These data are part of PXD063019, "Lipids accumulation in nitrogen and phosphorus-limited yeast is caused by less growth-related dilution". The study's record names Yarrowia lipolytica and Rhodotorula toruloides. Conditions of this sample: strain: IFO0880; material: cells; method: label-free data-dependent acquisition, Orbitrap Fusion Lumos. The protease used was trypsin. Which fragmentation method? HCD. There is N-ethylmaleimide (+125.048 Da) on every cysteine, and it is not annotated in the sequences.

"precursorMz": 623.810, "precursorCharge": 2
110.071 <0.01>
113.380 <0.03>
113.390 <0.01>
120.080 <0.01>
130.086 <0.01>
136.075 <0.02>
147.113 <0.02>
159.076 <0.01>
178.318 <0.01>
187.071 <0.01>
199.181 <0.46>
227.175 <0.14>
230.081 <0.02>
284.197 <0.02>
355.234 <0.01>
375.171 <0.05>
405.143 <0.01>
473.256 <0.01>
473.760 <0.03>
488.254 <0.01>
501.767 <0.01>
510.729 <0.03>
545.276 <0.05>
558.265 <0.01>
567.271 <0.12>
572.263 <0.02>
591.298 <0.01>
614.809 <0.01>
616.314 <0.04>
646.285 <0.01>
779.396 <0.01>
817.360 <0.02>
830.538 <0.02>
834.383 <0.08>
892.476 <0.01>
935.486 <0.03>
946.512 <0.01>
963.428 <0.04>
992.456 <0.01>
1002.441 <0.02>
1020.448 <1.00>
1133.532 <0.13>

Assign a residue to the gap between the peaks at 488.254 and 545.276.
The difference is 57.022, which corresponds to glycine (G), residue mass 57.021.

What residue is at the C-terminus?
Lysine, i.e. K.

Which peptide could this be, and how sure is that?
LLGEW[Dioxidation]AGLCK
Certainty: 90%
Other contenders: nothing close

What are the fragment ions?
147.113 is y1, 375.171 is y2, 488.254 is y3, 545.276 is y4, 616.314 is y5, 834.383 is y6, 963.428 is y7, 1020.448 is y8, 510.729 is y8^2, 1133.532 is y9, 567.271 is y9^2, 227.175 is b2, 284.197 is b3, 130.086 is y1-NH3, 817.360 is y6-NH3, 1002.441 is y8-H2O, 558.265 is y9-H2O^2, 199.181 is a2, 614.809 is p-H2O^2, 159.076 is int. GE-CO, 187.071 is int. GE, 405.143 is int. GEW[Dioxidation]

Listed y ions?
y1, y2, y3, y4, y5, y6, y7, y8 and y9.

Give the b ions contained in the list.
b2 and b3.

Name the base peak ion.
The peak at m/z 1020.448 is assigned to y8, which represents the last 8 residues (GEWAGLCK), charge 1+.